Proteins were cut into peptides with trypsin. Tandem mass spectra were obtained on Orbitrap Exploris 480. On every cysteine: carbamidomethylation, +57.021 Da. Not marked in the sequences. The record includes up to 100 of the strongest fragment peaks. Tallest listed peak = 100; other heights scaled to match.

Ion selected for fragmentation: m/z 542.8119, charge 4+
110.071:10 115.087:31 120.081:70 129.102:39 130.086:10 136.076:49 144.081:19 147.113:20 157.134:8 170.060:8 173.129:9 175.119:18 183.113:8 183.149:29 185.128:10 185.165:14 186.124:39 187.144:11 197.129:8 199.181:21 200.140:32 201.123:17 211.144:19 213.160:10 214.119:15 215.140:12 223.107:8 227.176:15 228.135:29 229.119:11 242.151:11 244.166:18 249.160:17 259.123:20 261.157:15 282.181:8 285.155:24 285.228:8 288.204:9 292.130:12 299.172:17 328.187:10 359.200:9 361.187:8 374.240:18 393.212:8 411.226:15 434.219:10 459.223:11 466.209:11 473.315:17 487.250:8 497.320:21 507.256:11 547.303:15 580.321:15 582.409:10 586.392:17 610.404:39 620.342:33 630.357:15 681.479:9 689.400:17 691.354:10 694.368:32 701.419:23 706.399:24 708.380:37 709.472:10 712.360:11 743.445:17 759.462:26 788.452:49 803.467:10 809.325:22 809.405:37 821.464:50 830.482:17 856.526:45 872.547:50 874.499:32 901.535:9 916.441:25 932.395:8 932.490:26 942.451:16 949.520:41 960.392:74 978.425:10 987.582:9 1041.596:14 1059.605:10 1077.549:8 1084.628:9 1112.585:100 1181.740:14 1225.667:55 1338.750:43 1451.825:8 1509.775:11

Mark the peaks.
1112.59 -> y8, 1225.67 -> y9, 821.46 -> y6, 136.08 -> immonium Y, 1338.75 -> y10, 949.52 -> y7, 708.38 -> y5, 620.34 -> b5, 932.49 -> y7-NH3, 175.12 -> y1, 830.48 -> b7, 580.32 -> y4, 507.26 -> b4, 691.35 -> y5-NH3, 359.20 -> b6(2+), 223.11 -> a2, 1451.83 -> y11, 361.19 -> b3-H2O

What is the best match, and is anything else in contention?
SYKQLPLLLYQIQNKYR, probability 0.99

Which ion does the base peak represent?
Assignment for m/z 1112.585: y8, i.e. the last 8 residues (YQIQNKYR), charge 1+.

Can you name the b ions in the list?
b4, b5, b6 and b7.

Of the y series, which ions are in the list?
y1, y4, y5, y6, y7, y8, y9, y10 and y11.

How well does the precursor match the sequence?
The theoretical m/z is 542.8111, which gives an error of +1.4 ppm.